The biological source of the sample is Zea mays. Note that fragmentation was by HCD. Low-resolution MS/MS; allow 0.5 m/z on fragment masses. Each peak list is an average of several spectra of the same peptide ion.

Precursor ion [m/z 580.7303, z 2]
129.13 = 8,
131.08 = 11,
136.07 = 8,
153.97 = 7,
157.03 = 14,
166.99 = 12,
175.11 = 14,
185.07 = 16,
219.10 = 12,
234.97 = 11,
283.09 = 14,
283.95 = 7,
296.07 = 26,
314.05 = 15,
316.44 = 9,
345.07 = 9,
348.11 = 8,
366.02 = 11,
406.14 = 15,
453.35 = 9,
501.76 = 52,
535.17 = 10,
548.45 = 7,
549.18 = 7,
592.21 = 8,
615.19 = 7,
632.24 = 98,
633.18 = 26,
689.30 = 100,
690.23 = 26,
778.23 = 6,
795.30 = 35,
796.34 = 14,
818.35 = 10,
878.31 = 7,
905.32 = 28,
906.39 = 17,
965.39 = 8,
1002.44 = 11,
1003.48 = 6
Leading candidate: MSM[+15.9949]YPEAC[+57.0215]R 0.65 or M[+15.9949]SMYPEAC[+57.0215]R 0.30
Marked peaks (best match):
imm Y 136.07
y1-H2O 157.03
y1 175.11
b2 219.10
b3-H2O 348.11
b3 366.02
y3 406.14
y4 535.17
y5-NH3 615.19
y5 632.24
y5 13C 633.18
y6-NH3 778.23
y6 795.30
y6 13C 796.34